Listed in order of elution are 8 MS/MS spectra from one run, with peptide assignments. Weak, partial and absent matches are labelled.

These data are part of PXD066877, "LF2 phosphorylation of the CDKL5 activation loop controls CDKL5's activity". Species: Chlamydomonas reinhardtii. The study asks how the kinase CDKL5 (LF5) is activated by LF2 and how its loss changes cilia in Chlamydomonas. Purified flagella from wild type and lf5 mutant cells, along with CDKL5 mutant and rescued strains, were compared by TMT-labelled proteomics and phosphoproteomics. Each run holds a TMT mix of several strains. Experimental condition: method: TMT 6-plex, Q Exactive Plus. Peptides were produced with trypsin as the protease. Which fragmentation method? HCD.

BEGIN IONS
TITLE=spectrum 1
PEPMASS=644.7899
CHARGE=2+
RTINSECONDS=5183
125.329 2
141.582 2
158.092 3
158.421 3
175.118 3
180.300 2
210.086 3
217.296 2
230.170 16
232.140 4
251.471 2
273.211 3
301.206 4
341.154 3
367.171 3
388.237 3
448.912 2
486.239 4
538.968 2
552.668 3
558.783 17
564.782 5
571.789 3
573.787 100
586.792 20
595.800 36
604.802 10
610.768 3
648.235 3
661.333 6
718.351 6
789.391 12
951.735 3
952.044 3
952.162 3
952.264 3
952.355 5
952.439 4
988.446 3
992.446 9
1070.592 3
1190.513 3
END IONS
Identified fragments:
  175.118 y1 +R
  232.140 y2 +G
  301.206 b1 +(+229.16)-A
  388.237 b2 +S
  661.333 b5 +GSE
  718.351 b6 +G
  789.391 b7 +A
  158.092 y1-NH3
  273.211 a1
  595.800 prec-H3PO4^2
  230.170 intact tag
Sequence: (+229.16)-ASGSEGATS(+79.97)GR
Match confidence: 75%
Alternatives: (+229.16)-ASGSEGAT(+79.97)SGR 25%

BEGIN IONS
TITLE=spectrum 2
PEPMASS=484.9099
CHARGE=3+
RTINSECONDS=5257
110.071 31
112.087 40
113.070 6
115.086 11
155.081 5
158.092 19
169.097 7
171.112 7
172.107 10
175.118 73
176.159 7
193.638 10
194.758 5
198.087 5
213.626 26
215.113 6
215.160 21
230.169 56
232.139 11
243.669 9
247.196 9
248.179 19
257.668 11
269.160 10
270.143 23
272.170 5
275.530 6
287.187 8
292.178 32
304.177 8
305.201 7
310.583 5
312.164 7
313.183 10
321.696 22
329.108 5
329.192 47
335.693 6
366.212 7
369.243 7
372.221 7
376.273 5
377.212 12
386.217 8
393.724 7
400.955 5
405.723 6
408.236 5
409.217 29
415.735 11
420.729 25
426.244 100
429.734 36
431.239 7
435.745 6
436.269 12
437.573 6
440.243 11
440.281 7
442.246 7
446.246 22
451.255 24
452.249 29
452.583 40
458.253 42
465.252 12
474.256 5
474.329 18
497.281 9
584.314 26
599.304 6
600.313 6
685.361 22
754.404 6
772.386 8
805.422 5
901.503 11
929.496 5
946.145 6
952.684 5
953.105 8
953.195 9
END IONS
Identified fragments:
  175.118 y1 +R
  232.139 y2 +G
  329.192 y3 +P
  426.244 y4 +P
  213.626 y4^2
  497.281 y5 +A
  584.314 y6 +S
  685.361 y7 +T
  772.386 y8 +S
  193.638 b1^2 +(+229.16)-R
  257.668 b3^2 +AG
  158.092 y1-NH3
  215.113 y2-NH3
  312.164 y3-NH3
  408.236 y4-H2O
  409.217 y4-NH3
  440.281 b2-NH3
  292.178 b4-H3PO4^2
  335.693 b5-H3PO4^2
  386.217 b6-H3PO4^2
  429.734 b7-H3PO4^2
  929.496 b8-H3PO4
  465.252 b8-H3PO4^2
  452.249 prec-H3PO4^3
  155.081 int(PG)
  169.097 int(AP)
  112.087 R-NH3 immonium
  230.169 intact tag
  452.583 prec-H3PO4^3 13C
Sequence: (+229.16)-RAGS(+79.97)STSAPPGR
Match confidence: 95%

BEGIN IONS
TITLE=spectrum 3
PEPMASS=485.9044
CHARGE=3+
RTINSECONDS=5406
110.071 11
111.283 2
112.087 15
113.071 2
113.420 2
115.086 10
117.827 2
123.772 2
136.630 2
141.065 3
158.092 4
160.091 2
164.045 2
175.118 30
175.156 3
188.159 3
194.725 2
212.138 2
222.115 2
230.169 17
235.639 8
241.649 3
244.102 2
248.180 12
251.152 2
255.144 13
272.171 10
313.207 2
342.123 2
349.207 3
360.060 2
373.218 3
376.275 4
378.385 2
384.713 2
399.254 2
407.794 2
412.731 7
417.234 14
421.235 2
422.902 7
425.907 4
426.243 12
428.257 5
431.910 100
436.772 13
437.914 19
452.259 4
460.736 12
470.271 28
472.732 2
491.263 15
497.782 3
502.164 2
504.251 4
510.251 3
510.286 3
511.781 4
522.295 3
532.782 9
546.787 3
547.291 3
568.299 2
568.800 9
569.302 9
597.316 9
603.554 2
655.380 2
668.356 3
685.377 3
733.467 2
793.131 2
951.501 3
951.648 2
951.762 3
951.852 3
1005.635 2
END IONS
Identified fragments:
  175.118 y1 +R
  272.171 y2 +P
  373.218 y3 +T
  470.271 y4 +P
  235.639 y4^2
  349.207 y6^2 +AR
  421.235 y8^2 +GS
  158.092 y1-NH3
  255.144 y2-NH3
  452.259 y4-H2O
  491.263 y10-H3PO4^2
  426.243 int(ARPT)
  112.087 R-NH3 immonium
  230.169 intact tag
Sequence: (+229.16)-M(+15.99)GT(+79.97)GSARPTPR
Match confidence: 80%
Alternatives: (+229.16)-M(+15.99)GTGS(+79.97)ARPTPR 20%

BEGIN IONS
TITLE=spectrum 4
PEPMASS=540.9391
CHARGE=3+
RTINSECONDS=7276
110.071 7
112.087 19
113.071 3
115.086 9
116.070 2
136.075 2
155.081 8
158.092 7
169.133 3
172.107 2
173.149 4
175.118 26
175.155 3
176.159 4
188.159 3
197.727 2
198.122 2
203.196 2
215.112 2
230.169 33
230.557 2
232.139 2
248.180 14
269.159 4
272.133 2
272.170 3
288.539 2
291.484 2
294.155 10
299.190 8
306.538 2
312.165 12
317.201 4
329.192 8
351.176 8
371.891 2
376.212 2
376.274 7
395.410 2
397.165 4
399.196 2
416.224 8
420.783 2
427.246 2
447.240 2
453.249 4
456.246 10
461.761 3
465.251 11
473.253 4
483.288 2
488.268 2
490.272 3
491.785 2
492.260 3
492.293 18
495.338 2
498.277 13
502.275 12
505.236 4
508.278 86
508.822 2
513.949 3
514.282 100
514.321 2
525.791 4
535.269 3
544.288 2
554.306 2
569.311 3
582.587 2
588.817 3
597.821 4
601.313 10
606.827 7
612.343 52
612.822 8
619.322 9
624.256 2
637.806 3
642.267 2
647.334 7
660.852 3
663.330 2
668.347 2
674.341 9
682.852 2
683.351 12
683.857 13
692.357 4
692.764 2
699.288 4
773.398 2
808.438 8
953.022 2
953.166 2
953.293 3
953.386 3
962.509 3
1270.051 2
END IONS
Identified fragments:
  175.118 y1 +R
  232.139 y2 +G
  329.192 y3 +P
  416.224 y4 +S
  612.343 y6 +PV
  461.761 y9^2 +PGR
  490.272 y10^2 +G
  525.791 y11^2 +A
  569.311 y12^2 +S
  612.822 y13^2 +S
  397.165 b1 +(+229.16)-S(+79.97)
  642.267 b4 +SSA
  699.288 b5 +G
  505.236 b8^2 +PGR
  158.092 y1-NH3
  215.112 y2-NH3
  312.165 y3-NH3
  399.196 y4-NH3
  376.212 y7-NH3^2
  808.438 y8-NH3
  453.249 y9-NH3^2
  962.509 y10-NH3
  473.253 b3-H3PO4
  544.288 b4-H3PO4
  624.256 b4-H2O
  601.313 b5-H3PO4
  456.246 b8-H3PO4^2
  554.306 b10-H3PO4^2
  597.821 b11-H3PO4^2
  637.806 b11-H2O^2
  508.278 prec-H3PO4^3
  155.081 int(GP)
  112.087 R-NH3 immonium
  230.169 intact tag
Sequence: (+229.16)-S(+79.97)SSAGPGRPVSPGR
Match confidence: 75%
Alternatives: (+229.16)-SS(+79.97)SAGPGRPVSPGR 25%

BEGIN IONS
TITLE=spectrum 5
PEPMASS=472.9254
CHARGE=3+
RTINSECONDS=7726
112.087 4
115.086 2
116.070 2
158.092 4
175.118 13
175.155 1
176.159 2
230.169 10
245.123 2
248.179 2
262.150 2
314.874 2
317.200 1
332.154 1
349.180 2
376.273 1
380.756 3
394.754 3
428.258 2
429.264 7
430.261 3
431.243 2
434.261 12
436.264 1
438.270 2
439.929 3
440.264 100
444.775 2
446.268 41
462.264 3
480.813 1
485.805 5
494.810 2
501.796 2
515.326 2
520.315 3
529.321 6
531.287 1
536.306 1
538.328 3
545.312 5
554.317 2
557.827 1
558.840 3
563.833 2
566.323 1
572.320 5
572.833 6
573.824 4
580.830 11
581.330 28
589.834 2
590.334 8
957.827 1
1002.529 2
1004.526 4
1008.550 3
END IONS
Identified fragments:
  175.118 y1 +R
  262.150 y2 +S
  349.180 y3 +S
  462.264 y4 +L
  317.200 b1 +(+229.16)-S
  431.243 b2 +N
  394.754 b3^2 +K(+229.16)
  158.092 y1-NH3
  245.123 y2-NH3
  332.154 y3-NH3
  531.287 y5-H3PO4
  444.775 y6-H3PO4^2
  501.796 y7-H3PO4^2
  429.264 b4-H3PO4^2
  485.805 b5-H3PO4^2
  529.321 b6-H3PO4^2
  572.833 b7-H3PO4^2
  440.264 prec-H3PO4^3
  112.087 R-NH3 immonium
  230.169 intact tag
Sequence: (+229.16)-SNK(+229.16)S(+79.97)LSSR
Match confidence: 99%

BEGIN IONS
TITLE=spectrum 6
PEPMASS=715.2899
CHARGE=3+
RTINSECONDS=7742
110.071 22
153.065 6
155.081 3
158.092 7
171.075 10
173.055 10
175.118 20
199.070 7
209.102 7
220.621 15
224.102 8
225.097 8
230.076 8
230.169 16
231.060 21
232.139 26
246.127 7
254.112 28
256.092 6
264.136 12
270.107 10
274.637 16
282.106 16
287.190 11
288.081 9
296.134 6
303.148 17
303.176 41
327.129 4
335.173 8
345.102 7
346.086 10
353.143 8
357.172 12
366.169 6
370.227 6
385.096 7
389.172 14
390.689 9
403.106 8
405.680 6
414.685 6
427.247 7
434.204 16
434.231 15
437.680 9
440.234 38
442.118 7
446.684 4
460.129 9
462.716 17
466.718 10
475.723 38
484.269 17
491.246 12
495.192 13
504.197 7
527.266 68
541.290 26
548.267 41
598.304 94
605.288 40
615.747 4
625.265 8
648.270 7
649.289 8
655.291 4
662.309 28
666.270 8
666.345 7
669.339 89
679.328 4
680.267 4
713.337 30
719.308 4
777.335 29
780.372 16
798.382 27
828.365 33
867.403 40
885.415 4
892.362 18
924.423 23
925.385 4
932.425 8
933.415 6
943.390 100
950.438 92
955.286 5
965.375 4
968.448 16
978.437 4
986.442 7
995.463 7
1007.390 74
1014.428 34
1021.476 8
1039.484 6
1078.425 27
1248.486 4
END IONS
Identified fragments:
  175.118 y1 +R
  232.139 y2 +G
  303.176 y3 +A
  440.234 y4 +H
  220.621 y4^2
  527.266 y5 +S
  264.136 y5^2
  598.304 y6 +A
  669.339 y7 +A
  335.173 y7^2
  798.382 y8 +E
  965.375 y9 +S(+79.97)
  287.190 b1 +(+229.16)-G
  491.246 b3 +M(+15.99)G
  548.267 b4 +G
  605.288 b5 +G
  662.309 b6 +G
  777.335 b7 +D
  892.362 b8 +D
  1007.390 b9 +D
  1078.425 b10 +A
  158.092 y1-NH3
  780.372 y8-H2O
  390.689 y8-H2O^2
  867.403 y9-H3PO4
  434.204 y9-H3PO4^2
  968.448 y10-H3PO4
  1039.484 y11-H3PO4
  370.227 b2-CH4SO
  427.247 b3-CH4SO
  484.269 b4-CH4SO
  541.290 b5-CH4SO
  713.337 b7-CH4SO
  828.365 b8-CH4SO
  943.390 b9-CH4SO
  1014.428 b10-CH4SO
  1248.486 b12-H3PO4
  173.055 int(GD)
  209.102 int(HA)
  225.097 int(SH)
  230.076 int(GGD)
  231.060 int(DD)
  288.081 int(GDD)
  296.134 int(ASH)
  345.102 int(GGDD)
  346.086 int(DDD)
  403.106 int(GDDD)
  110.071 H immonium
  230.169 intact tag
Sequence: (+229.16)-GM(+15.99)GGGGDDDATS(+79.97)EAASHAGR
Match confidence: 99%

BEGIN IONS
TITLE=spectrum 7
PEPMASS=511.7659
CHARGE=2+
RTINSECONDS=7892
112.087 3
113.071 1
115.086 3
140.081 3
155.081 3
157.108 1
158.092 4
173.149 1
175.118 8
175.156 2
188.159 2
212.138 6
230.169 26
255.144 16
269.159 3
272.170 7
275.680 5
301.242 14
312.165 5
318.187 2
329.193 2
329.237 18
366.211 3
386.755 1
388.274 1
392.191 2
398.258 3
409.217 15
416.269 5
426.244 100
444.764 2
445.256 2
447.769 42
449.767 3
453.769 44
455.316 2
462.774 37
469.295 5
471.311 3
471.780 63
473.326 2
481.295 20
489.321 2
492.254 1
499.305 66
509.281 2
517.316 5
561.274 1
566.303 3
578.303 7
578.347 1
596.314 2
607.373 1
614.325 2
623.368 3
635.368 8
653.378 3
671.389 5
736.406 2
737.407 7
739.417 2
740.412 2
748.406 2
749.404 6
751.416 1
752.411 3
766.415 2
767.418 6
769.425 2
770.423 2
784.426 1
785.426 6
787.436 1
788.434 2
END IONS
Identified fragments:
  175.118 y1 +R
  272.170 y2 +P
  329.193 y3 +G
  426.244 y4 +P
  329.237 b1 +(+229.16)-V
  416.269 b2 +S
  157.108 y1-H2O
  158.092 y1-NH3
  255.144 y2-NH3
  312.165 y3-NH3
  409.217 y4-NH3
  509.281 y5-H3PO4
  596.314 y6-H3PO4
  398.258 b2-H2O
  499.305 b3-H3PO4
  653.378 b5-H3PO4
  301.242 a1
  388.274 a2
  462.774 prec-H3PO4^2
  155.081 int(PG)
  112.087 R-NH3 immonium
  230.169 intact tag
Sequence: (+229.16)-VST(+79.97)PGPR
Match confidence: 90%
Alternatives: (+229.16)-VS(+79.97)TPGPR 10%

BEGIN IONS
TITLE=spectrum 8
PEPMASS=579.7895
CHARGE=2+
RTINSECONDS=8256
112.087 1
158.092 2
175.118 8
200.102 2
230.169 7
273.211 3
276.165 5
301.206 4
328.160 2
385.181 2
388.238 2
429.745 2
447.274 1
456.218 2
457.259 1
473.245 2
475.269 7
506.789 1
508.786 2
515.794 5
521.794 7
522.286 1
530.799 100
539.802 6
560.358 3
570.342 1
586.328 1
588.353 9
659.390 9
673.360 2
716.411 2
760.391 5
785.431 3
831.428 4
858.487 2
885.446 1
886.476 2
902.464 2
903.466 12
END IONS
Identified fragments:
  175.118 y1 +R
  276.165 y2 +T
  301.206 b1 +(+229.16)-A
  388.238 b2 +S
  475.269 b3 +S
  588.353 b4 +I
  659.390 b5 +A
  716.411 b6 +G
  158.092 y1-NH3
  473.245 y5-H3PO4
  586.328 y6-H3PO4
  673.360 y7-H3PO4
  760.391 y8-H3PO4
  457.259 b3-H2O
  570.342 b4-H2O
  785.431 b7-H3PO4
  886.476 b8-H3PO4
  273.211 a1
  447.274 a3
  560.358 a4
  530.799 prec-H3PO4^2
  112.087 R-NH3 immonium
  230.169 intact tag
Sequence: (+229.16)-ASSIAGS(+79.97)TR
Match confidence: 98%